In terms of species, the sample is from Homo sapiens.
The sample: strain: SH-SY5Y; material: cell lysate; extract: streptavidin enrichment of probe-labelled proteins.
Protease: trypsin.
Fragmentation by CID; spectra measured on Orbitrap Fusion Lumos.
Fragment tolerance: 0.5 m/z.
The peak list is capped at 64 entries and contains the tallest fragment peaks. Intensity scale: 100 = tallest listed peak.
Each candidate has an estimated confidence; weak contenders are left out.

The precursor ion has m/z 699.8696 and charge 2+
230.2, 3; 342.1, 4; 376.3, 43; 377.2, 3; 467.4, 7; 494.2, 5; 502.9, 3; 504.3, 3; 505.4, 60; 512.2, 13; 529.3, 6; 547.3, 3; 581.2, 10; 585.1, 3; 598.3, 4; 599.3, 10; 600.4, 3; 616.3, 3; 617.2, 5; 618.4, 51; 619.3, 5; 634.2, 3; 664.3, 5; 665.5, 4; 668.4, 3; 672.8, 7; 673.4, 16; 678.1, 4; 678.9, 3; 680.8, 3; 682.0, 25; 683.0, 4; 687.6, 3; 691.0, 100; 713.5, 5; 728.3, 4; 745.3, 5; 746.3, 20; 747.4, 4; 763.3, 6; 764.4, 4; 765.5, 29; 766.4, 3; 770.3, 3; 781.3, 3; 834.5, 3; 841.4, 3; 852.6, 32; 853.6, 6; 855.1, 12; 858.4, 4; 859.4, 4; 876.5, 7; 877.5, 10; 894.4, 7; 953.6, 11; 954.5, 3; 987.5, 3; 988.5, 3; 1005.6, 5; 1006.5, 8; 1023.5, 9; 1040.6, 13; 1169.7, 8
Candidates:
  QTESTSFLEK[TMT6plex], 99%
Modifications: a TMT 6/10/11-plex tag on K10
Molecular formula: C58[13C]4H100N13[15N]O22
Calculated monoisotopic mass: 1397.7241 Da
Explained intensity: 68%
Cleavages seen: 8 of 9
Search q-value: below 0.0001
From protein: Proteasome subunit alpha type-6 (PSMA6, P60900)
Location: 172-181
Species: Homo sapiens
Order not shown by the fragments: Q1-T2
Assigned peaks:
230.2, 3 = b(2); 342.1, 4 = b(3)-NH3; 376.3, 43 = y(1); 377.2, 3 = y(1) iso1; 467.4, 7 = ?; 494.2, 5 = ?; 502.9, 3 = ?; 504.3, 3 = ?; 505.4, 60 = y(2); 512.2, 13 = ?; 529.3, 6 = b(5)-H2O; 547.3, 3 = b(5); 581.2, 10 = ?; 585.1, 3 = ?; 598.3, 4 = ?; 599.3, 10 = ?; 600.4, 3 = ?; 616.3, 3 = b(6)-H2O; 617.2, 5 = b(6)-NH3; 618.4, 51 = y(3); 619.3, 5 = y(3) iso1; 634.2, 3 = b(6); 664.3, 5 = ?; 665.5, 4 = ?; 668.4, 3 = ?; 672.8, 7 = ?; 673.4, 16 = ?; 678.1, 4 = ?; 678.9, 3 = ?; 680.8, 3 = ?; 682.0, 25 = ?; 683.0, 4 = ?; 687.6, 3 = ?; 691.0, 100 = p-H2O^2; 713.5, 5 = ?; 728.3, 4 = ?; 745.3, 5 = ?; 746.3, 20 = ?; 747.4, 4 = ?; 763.3, 6 = b(7)-H2O; 764.4, 4 = ?; 765.5, 29 = y(4); 766.4, 3 = y(4) iso1; 770.3, 3 = ?; 781.3, 3 = b(7); 834.5, 3 = y(5)-H2O; 841.4, 3 = ?; 852.6, 32 = y(5); 853.6, 6 = y(5) iso1; 855.1, 12 = ?; 858.4, 4 = ?; 859.4, 4 = ?; 876.5, 7 = b(8)-H2O; 877.5, 10 = b(8)-NH3; 894.4, 7 = b(8); 953.6, 11 = y(6); 954.5, 3 = y(6) iso1; 987.5, 3 = ?; 988.5, 3 = ?; 1005.6, 5 = b(9)-H2O; 1006.5, 8 = b(9)-NH3; 1023.5, 9 = b(9); 1040.6, 13 = y(7); 1169.7, 8 = y(8)